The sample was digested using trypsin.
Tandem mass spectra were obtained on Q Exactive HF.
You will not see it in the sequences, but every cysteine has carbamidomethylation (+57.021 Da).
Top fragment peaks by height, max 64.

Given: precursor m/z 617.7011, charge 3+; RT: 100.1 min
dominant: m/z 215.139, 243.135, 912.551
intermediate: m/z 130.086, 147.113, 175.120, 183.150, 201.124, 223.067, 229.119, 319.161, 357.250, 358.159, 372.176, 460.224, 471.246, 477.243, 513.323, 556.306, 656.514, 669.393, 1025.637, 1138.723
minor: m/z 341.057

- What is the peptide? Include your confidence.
  - LEEVIEILGDKVGVPIK, probability 99%

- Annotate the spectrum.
  147.113: y1 | 357.250: y3 | 912.551: y9 | 1025.637: y10 | 513.323: y10^2 | 1138.723: y11 | 243.135: b2 | 372.176: b3 | 471.246: b4 | 130.086: y1-NH3 | 215.139: a2 | 201.124: EV-CO internal | 229.119: EV internal | 358.159: EEV internal

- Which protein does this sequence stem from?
  Protease Do-like 14 (KK1_010460, A0A151TW24), residues 375 to 391.

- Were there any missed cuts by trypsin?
  Missed after K11; count 1.

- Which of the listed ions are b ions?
  b2, b3 and b4.